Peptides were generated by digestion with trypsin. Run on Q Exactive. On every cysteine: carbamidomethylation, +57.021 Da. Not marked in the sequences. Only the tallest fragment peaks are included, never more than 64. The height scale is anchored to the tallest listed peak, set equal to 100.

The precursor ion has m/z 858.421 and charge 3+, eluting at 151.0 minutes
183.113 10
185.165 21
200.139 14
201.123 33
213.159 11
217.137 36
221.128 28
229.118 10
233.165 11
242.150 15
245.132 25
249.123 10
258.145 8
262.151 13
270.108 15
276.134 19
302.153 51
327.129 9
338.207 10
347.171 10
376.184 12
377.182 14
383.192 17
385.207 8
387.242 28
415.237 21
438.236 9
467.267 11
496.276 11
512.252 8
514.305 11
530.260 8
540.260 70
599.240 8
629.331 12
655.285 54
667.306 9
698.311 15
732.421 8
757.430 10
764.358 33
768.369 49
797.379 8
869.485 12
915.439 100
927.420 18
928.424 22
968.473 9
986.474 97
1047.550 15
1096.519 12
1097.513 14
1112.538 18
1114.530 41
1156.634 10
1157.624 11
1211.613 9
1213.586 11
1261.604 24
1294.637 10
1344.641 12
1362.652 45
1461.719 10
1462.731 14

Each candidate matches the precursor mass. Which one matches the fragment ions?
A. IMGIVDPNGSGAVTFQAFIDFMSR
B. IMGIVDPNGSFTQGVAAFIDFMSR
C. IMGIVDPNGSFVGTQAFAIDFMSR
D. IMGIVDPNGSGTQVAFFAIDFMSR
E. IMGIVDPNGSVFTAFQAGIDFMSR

IMGIVDPNGSGAVTFQAFIDFMSR (A). Ion types: b and y; matched: 17 for A, 12 for B, 10 for C, 10 for D and 9 for E.

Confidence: 99%
Fragment annotation:
internal VT-18	183.113
internal IV-28	185.165
internal VT	201.123
internal IV	213.159
a2	217.137
internal TF-28	221.128
internal ID	229.118
b2	245.132
internal TF	249.123
y2	262.151
internal FQ	276.134
b3	302.153
internal DPN	327.129
internal FQA	347.171
internal FID	376.184
internal TFQ	377.182
internal GIVD	385.207
a4	387.242
b4	415.237
b5	514.305
y4	540.260
b6	629.331
y5	655.285
y6	768.369
y7	915.439
y8-18	968.473
y8	986.474
y9-18	1096.519
y9-17	1097.513
b12	1112.538
y9	1114.530
b13	1211.613
y10	1261.604
b14-18	1294.637
y11-18	1344.641
y11	1362.652
y12	1461.719
y12 isotope	1462.731